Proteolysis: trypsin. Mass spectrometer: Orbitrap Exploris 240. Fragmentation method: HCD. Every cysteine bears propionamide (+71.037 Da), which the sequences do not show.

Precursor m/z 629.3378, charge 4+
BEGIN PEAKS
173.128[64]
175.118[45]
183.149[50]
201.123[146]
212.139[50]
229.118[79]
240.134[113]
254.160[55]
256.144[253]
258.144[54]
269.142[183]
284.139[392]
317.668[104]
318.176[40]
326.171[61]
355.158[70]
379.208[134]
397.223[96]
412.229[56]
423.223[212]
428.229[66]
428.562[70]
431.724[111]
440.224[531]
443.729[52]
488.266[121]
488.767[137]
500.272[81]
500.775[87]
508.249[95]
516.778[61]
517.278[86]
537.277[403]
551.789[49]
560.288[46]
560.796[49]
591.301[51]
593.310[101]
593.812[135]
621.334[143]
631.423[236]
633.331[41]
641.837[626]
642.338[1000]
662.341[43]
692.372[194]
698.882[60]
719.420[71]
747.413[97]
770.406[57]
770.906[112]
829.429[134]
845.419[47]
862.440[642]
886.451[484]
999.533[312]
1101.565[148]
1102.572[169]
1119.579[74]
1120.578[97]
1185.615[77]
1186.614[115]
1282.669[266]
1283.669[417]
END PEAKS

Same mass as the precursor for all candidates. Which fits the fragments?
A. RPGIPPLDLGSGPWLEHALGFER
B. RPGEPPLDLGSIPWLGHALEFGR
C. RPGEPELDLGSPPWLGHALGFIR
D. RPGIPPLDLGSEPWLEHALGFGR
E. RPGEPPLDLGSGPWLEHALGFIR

Candidate B: RPGEPPLDLGSIPWLGHALEFGR. Count of matched b and y ions: 7 for A, 29 for B, 7 for C, 13 for D and 17 for E.

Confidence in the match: firm
Matched peaks: 173.13 = int SI-28 | 175.12 = y1 | 201.12 = int SI | 229.12 = int LD | 240.13 = int LGS-18 | 254.16 = b2 | 256.14 = int PW-28 | 258.14 = int LGS | 269.14 = b5^2 | 284.14 = int PW | 317.67 = b6^2 | 326.17 = int PLD | 379.21 = y3 | 397.22 = int IPW | 412.23 = a4 | 423.22 = int PPLD | 428.23 = y11^3 | 428.56 = y11^3+i | 431.72 = b8^2 | 440.22 = b4 | 443.73 = y8^2 | 488.27 = b9^2 | 488.77 = b9^2+i | 500.27 = y9^2 | 500.78 = y9^2+i | 508.25 = y4 | 516.78 = b10^2 | 537.28 = b5 | 551.79 = y20^4 | 560.29 = b11^2 | 591.30 = int PWLGH | 593.31 = y10^2 | 593.81 = y10^2+i | 621.33 = y5 | 641.84 = y11^2 | 662.34 = int PWLGHA | 692.37 = y6 | 719.42 = a7 | 747.41 = b7 | 770.41 = y14^2 | 829.43 = y7 | 845.42 = b8-17 | 862.44 = b8 | 886.45 = y8 | 999.53 = y9 | 1101.57 = b11-18 | 1102.57 = y20^2 | 1119.58 = b11 | 1120.58 = b11+i | 1185.62 = y10 | 1282.67 = y11 | 1283.67 = y11+i